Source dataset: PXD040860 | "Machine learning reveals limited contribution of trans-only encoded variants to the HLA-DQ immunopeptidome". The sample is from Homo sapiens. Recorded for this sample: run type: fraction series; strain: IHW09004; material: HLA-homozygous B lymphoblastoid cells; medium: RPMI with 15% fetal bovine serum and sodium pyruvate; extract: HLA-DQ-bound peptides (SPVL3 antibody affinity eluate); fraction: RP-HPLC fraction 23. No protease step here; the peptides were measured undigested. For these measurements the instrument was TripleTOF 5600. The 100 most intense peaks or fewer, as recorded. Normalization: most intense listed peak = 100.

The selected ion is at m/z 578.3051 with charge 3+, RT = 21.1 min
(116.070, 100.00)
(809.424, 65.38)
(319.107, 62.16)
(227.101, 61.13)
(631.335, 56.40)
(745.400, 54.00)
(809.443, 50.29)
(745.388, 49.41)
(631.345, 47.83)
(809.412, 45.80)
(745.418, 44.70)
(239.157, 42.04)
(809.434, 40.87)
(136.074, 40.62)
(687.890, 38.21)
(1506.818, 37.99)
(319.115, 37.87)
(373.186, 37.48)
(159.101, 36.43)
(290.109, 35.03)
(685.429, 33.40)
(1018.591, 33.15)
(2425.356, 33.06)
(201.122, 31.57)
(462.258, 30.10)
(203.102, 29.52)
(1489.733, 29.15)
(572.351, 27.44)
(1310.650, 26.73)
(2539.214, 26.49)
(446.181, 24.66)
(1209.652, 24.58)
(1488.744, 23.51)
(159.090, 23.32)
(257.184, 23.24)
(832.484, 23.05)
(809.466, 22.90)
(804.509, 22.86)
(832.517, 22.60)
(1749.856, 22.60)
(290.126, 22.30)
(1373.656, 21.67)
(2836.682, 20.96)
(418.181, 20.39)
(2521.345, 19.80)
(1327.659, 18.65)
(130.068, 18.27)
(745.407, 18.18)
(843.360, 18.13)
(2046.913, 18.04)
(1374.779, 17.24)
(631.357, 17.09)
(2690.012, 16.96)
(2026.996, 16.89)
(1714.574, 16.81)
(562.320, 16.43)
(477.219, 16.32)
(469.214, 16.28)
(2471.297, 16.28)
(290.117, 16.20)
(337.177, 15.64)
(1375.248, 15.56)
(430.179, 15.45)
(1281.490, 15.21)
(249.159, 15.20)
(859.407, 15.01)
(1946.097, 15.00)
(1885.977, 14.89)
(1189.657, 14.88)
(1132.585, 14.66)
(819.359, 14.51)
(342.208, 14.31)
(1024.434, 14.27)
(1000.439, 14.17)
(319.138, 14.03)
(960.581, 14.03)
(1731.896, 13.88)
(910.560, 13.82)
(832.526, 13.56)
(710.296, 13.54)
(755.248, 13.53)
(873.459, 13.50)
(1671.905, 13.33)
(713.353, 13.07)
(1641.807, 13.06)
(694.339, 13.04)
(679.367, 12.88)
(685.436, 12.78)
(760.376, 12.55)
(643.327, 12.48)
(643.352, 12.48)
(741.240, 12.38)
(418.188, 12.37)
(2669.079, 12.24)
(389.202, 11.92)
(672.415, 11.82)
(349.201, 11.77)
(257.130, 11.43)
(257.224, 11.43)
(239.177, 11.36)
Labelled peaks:
- 116.070: y(1)
- 159.090: imm(W)
- 227.101: y(2)-17
- 430.179: int. WQD
- 572.351: b(5)
- 631.335: b(10)(2+)
- 679.367: b(11)-17(2+)
- 685.436: b(6)
- 687.890: b(11)(2+)
- 745.388: b(12)(2+)
- 804.509: a(7)
- 809.424: b(13)(2+)
- 832.517: b(7)
- 1018.591: b(8)
- 1374.779: b(11)
- 1489.733: b(12)
Candidates, best first: {"TSRKVLFWQDLDQP": "99%"}
Formula: C79H121N21O23
Calculated monoisotopic mass: 1731.8944 Da
Share of listed intensity explained: 24%
Cleavages seen: 8 of 13
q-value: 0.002
Precursor neutral mass: 1731.893 Da